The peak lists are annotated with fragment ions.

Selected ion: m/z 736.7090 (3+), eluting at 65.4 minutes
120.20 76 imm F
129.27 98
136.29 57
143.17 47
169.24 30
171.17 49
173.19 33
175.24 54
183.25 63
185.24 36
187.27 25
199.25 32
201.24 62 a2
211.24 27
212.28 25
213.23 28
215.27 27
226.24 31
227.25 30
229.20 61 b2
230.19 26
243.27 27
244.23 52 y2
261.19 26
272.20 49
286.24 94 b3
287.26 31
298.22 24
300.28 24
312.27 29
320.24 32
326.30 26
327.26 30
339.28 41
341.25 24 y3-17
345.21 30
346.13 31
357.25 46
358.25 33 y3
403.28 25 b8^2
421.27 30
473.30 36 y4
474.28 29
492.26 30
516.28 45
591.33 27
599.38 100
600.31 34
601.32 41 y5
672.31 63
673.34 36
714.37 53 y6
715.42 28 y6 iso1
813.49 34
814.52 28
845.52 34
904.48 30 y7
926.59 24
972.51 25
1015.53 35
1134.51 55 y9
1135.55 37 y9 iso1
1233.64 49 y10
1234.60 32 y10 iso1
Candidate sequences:
* IDGVFGDTAVVTEW(+3.99)LKDNPK, good, 90%
Precursor mass error: -2.6 ppm
Explained intensity: 31%
Protein: Putative ABC transporter arginine-binding protein 2 (artI, P30859)
Residues the ladder does not order: I1-D2, V4-T8, A9-V10, T12-E13, P19-K20

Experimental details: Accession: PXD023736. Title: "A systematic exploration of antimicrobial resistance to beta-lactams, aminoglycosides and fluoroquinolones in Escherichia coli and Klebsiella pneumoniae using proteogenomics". Derived from Escherichia coli. Experimental condition: material: cell pellet; medium: Mueller-Hinton II broth; time: overnight culture. The proteins were cleaved with trypsin. Fragmentation: HCD; instrument: Orbitrap Fusion Lumos. Fragments were measured at unit resolution, so match them within 0.5 m/z.